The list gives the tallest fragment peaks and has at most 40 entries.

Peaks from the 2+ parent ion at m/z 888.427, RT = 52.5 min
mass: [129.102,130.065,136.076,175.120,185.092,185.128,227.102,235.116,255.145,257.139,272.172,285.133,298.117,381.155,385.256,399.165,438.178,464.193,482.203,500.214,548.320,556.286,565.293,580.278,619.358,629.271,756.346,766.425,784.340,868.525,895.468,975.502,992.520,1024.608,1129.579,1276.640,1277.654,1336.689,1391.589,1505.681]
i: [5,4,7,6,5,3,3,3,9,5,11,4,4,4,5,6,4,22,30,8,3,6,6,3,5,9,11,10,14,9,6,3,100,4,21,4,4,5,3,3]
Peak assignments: y1 = 175.120, y2 = 272.172, y3 = 385.256, y4 = 548.320, y5 = 619.358, y6 = 766.425, y7 = 895.468, y8 = 992.520, y9 = 1129.579, y9²⁺ = 565.293, y10 = 1276.640, b2 = 298.117, b3 = 399.165, b4 = 500.214, b6 = 784.340, y2-NH3 = 255.145, y8-NH3 = 975.502, y9-H2O²⁺ = 556.286, b3-H2O = 381.155, b4-H2O = 482.203, b5-H2O = 629.271, a6 = 756.346, internal PE = 227.102, internal FH-CO = 257.139, internal FH = 285.133, immonium Y = 136.076, y10+i = 1277.654
Call: (-17.03)-QWTTFHPEFAYLPR, probability 99%
Chemical formula: C87H114N20O21 | Measured neutral mass: 1774.839 Da | Order taken from the database: Q1-W2

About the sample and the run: Proteins were subjected to digestion with trypsin. Spectrometer: Q Exactive.